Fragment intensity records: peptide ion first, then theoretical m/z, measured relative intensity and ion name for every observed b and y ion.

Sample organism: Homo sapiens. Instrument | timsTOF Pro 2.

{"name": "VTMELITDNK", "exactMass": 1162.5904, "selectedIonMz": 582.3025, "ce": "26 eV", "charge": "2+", "peakList": [[261.156, 606, "y2"], [376.183, 536, "y3"], [477.230, 473, "y4"], [574.291, 564, "b5"], [703.398, 313, "y6"], [788.422, 355, "b7"], [903.449, 999, "b8"], [1017.492, 258, "b9"], [1064.529, 404, "y9"]]}

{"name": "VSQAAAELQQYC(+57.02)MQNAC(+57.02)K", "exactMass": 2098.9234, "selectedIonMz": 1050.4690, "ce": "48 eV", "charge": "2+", "peakList": [[378.181, 999, "y3"], [457.241, 67, "b5"], [492.223, 557, "y4"], [528.278, 432, "b6"], [620.282, 500, "y5"], [657.320, 514, "b7"], [751.323, 389, "y6"], [770.404, 456, "b8"], [898.463, 240, "b9"], [911.353, 533, "y7"], [1026.521, 403, "b10"], [1074.417, 634, "y8"], [1202.475, 336, "y9"], [1330.534, 500, "y10"]]}

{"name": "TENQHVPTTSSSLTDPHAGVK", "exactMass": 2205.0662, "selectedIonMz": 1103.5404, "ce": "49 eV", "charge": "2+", "peakList": [[608.352, 775, "y6"], [610.258, 973, "b5"], [709.326, 999, "b6"], [723.378, 493, "y7"], [1008.474, 519, "b9"], [1024.542, 391, "y10"], [1497.754, 698, "y15"]]}

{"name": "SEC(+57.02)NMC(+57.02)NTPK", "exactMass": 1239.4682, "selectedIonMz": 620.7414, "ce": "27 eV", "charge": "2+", "peakList": [[244.166, 540, "y2"], [619.287, 999, "y5"], [622.196, 663, "b5"], [750.327, 472, "y6"], [864.370, 500, "y7"], [1024.401, 277, "y8"]]}

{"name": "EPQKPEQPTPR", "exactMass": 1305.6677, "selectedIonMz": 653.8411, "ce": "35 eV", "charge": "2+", "peakList": [[470.272, 484, "y4"], [483.256, 633, "b4"], [598.331, 769, "y5"], [824.426, 999, "y7"], [952.521, 534, "y8"], [1080.580, 633, "y9"]]}